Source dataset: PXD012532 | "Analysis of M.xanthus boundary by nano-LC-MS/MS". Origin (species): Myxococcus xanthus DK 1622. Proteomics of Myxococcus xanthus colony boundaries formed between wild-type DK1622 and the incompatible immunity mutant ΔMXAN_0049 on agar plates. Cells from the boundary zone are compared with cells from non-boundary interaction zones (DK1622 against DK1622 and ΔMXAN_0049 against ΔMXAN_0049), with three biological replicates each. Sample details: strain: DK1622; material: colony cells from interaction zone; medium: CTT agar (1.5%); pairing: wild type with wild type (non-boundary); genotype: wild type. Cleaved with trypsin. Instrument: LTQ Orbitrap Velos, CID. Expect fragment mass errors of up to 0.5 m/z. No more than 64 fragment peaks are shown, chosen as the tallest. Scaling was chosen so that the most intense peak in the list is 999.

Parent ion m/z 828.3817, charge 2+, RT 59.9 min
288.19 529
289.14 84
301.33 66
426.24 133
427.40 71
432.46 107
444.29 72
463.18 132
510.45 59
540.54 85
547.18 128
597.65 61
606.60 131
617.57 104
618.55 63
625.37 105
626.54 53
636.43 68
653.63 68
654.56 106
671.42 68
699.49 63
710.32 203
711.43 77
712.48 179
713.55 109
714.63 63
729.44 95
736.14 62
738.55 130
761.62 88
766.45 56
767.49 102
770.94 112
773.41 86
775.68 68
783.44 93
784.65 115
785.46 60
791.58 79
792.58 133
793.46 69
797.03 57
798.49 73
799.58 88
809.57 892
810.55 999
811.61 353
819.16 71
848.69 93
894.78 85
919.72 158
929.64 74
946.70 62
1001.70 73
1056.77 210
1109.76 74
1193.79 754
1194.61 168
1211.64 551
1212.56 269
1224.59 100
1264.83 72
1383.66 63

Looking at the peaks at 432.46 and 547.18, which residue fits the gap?
The match is aspartate (D): gap 114.72, residue mass 115.03.

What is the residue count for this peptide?
Its length is 14 residues.

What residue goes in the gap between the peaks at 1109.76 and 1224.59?
A difference of 114.83 is observed; it matches aspartate (D), residue mass 115.03.

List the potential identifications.
YNNAPTTALYDC(+57.02)RP, probability 98%

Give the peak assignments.
m/z 432.46: y3+
m/z 463.18: b4+
m/z 547.18: y4+
m/z 710.32: y5+
m/z 711.43: y5+ iso1
m/z 770.94: b13++
m/z 929.64: b9-NH3+
m/z 946.70: b9+
m/z 1109.76: b10+
m/z 1193.79: y10+
m/z 1194.61: y10+ iso1
m/z 1224.59: b11+

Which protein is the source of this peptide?
Matrix-associated zinc metalloprotease FibA (fibA, Q1CZD2), residues 576 to 589.

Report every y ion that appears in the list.
y3, y4, y5 and y10.

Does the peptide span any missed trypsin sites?
It has none.